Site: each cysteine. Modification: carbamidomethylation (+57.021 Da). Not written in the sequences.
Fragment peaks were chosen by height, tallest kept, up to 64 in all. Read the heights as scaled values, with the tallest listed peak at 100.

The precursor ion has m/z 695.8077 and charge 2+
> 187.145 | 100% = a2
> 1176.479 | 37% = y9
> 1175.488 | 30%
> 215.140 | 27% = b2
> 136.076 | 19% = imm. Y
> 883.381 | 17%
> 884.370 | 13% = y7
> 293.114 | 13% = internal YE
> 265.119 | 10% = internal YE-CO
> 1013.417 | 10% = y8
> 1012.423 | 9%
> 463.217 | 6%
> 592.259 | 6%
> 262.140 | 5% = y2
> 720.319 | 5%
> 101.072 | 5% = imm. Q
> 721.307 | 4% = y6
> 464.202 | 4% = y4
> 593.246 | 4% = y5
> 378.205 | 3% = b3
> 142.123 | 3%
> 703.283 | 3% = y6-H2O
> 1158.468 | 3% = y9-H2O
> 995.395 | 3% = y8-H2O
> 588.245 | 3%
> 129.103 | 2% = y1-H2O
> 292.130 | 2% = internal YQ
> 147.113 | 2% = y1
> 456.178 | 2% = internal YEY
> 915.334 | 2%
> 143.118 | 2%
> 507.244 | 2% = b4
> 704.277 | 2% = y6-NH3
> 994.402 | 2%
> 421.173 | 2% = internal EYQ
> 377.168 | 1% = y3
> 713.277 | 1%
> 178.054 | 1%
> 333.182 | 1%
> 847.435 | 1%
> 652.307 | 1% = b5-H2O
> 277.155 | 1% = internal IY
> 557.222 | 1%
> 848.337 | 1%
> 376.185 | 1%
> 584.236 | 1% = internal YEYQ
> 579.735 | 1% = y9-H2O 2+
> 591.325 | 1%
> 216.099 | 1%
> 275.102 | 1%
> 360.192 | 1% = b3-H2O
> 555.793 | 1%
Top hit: TIYEYQESN(deam)DK
Chance of being right: 50%
Next best: TIYEYQ(deam)ESNDK - 35%; TIYEYQESNDK as its M+1 isotope - 10%
Protein match: 5'-3' exoribonuclease 1 (XRN1, P22147)
Precursor neutral mass: 1389.601 Da

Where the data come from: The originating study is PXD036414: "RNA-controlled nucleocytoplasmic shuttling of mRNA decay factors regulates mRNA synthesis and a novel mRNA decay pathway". Species sampled: Saccharomyces cerevisiae. The sample: treatment: anti-FLAG pull-down (bait Xrn1-FLAG); extract: SDS-PAGE in-gel tryptic digest. The enzyme used for digestion was trypsin. Acquisition details: instrument Q Exactive, fragmentation HCD.